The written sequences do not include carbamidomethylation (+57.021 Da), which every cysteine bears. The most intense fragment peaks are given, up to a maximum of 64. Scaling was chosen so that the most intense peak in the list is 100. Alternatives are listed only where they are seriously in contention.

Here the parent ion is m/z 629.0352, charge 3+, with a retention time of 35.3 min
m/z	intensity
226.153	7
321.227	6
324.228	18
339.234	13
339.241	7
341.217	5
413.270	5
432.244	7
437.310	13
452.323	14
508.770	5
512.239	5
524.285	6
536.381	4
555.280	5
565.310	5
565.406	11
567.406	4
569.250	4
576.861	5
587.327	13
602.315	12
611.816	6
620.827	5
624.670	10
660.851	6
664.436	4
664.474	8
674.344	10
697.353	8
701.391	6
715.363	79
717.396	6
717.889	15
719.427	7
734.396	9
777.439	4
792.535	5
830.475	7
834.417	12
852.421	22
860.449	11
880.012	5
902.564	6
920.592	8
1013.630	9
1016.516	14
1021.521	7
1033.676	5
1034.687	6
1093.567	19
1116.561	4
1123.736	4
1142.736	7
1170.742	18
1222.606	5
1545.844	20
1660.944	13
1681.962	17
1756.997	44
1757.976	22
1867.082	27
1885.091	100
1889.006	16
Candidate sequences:
1. KPLLLVQAGIHPGEIDGK [99%]
Matched intensity: 63%
Protein match: Peptidase, M14 family (CCNA_00313, A0A0H3C5L8)
Location: 118-135
Organism: Caulobacter vibrioides
Observed mass: 1884.084 Da
Order taken from the database: A8-G9, P12-E14, I15-D16, G17-K18
What each peak is: 226.153 [b2], 321.227 [b3-H2O], 324.228 [b6-NH3²⁺], 339.241 [b3], 341.217 [int. LVQ], 432.244 [y4], 437.310 [int. PLLL], 452.323 [b4], 512.239 [int. PGEID], 536.381 [int. PLLLV], 565.406 [b5], 576.861 [b11-H2O²⁺], 602.315 [y12-H2O²⁺], 660.851 [y13²⁺], 664.436 [int. PLLLVQ], 664.474 [b6], 697.353 [y7-H2O], 715.363 [y7], 717.396 [y14²⁺], 792.535 [b7], 830.475 [y16²⁺], 834.417 [y8-H2O], 852.421 [y8], 920.592 [b9], 1033.676 [b10], 1034.687 [b10 M+1], 1093.567 [y11], 1142.736 [a11], 1170.742 [b11], 1681.962 [b16], 1756.997 [y17], 1885.091 [parent]

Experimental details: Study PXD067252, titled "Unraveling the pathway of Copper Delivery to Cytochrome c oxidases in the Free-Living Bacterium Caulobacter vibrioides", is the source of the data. Organism(s): Caulobacter vibrioides NA1000. Sample conditions: strain: NA1000; material: whole cells. Proteins were cut into peptides with trypsin. MS used: timsTOF Pro.